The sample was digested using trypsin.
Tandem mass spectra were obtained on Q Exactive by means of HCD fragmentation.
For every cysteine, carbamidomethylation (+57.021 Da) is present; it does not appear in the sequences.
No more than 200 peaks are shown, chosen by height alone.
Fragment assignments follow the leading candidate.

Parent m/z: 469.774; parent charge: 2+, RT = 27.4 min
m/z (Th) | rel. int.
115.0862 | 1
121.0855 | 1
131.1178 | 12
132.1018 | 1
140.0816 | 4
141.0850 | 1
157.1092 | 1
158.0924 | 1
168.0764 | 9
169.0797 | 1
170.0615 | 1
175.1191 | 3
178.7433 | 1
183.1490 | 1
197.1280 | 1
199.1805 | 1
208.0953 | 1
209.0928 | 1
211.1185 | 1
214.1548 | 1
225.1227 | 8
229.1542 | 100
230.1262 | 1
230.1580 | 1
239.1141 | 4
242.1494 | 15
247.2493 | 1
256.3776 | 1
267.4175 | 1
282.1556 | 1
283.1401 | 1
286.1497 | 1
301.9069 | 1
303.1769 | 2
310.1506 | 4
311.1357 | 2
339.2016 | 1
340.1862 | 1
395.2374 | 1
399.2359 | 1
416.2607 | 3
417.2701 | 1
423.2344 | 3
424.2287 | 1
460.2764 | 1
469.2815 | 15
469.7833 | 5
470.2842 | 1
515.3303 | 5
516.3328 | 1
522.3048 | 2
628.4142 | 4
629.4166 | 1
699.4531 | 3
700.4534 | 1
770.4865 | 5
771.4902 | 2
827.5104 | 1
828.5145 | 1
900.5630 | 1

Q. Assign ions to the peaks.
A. 157.1092 is y1-H2O, 158.0924 is y1-NH3, 175.1191 is y1, 283.1401 is a4, 286.1497 is y3-NH3, 303.1769 is y3, 311.1357 is b4, 399.2359 is y4-NH3, 416.2607 is y4, 515.3303 is y5, 516.3328 is y5 M+1, 628.4142 is y6, 629.4166 is y6 M+1, 699.4531 is y7, 700.4534 is y7 M+1, 770.4865 is y8, 771.4902 is y8 M+1, 827.5104 is y9, 828.5145 is y9 M+1

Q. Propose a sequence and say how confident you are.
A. [-17.0265]-QGAALVLGAR [high]

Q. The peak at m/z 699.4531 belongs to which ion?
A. The ion at m/z 699.4531 is y7, corresponding to the last 7 residues (ALVLGAR), charge 1+.

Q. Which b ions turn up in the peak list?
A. b4.

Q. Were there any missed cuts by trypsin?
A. No missed sites.